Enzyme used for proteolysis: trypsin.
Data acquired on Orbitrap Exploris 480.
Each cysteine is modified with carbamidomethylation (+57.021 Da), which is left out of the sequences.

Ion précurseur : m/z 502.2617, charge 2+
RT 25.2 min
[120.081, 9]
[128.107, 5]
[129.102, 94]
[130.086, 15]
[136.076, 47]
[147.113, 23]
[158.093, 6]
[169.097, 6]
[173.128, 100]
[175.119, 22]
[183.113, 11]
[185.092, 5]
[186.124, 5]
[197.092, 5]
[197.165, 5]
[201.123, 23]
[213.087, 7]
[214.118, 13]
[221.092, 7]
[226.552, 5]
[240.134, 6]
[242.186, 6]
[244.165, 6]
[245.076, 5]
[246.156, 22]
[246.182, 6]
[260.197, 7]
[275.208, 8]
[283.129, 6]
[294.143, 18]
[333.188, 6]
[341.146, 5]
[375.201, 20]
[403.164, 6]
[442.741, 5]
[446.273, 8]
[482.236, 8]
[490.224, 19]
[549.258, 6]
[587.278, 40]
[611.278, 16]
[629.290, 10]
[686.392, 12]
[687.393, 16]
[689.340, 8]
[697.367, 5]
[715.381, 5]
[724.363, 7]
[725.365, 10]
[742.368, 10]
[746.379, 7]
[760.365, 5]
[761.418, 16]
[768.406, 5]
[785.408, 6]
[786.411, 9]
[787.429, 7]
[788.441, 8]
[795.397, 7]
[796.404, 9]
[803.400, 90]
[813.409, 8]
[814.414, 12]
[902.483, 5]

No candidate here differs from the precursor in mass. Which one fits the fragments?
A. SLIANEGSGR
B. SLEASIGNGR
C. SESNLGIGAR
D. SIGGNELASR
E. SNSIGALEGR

D, that is, SIGGNELASR. b and y ions matched in the spectrum: 3 for A, 3 for B, 3 for C, 7 for D and 1 for E.

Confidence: secure, 99%
Interpreted peaks:
* 173.128 = a2
* 803.400 = y8
* 201.123 = b2
* 175.119 = y1
* 183.113 = b2-H2O
* 742.368 = b8
* 446.273 = y4
* 724.363 = b8-H2O
* 746.379 = y7
* 158.093 = y1-NH3
* 240.134 = b3-H2O
* 333.188 = y3